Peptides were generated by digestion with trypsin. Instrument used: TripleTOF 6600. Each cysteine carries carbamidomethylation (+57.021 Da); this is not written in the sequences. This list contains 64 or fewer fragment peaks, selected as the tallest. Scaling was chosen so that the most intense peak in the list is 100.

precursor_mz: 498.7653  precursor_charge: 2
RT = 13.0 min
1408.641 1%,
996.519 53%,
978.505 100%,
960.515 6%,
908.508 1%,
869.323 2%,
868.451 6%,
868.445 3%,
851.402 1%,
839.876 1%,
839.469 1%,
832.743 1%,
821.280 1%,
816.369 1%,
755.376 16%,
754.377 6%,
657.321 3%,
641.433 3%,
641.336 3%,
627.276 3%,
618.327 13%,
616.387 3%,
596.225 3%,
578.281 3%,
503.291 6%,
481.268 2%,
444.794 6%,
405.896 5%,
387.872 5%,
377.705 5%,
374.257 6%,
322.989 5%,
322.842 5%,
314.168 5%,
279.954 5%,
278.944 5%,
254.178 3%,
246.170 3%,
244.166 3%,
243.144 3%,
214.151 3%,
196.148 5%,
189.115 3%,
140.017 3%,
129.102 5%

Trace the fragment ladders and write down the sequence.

Since the precursor at m/z 498.7653 has charge 2+, its neutral mass is 995.516 Da.

y series, C-terminal residue first, counted from water plus a proton (19.018):
y? 374.257: +355.239 = an unresolved gap
y? 503.291: +129.034 = E
y? 618.327: +115.036 = D
y? 755.376: +137.049 = H
y? 868.451: +113.075 = L/I
Mass difference, last y ion to MH+: 128.07 = Q

What the steps support is QLHDE[gap 355.239]; they leave the rest open. Each L may be isoleucine.

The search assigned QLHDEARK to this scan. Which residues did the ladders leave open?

ARK accounts for the 355.239 gap (calc. 355.233).
Its calculated mass is 995.515 Da, and the precursor gives 995.516.

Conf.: secure, 99%
Fragment annotation: 129.102 is y1-H2O | 214.151 is a2 | 243.144 is y4-H2O^2+ | 374.257 is y3 | 503.291 is y4 | 618.327 is y5 | 755.376 is y6 | 868.451 is y7 | 996.519 is prec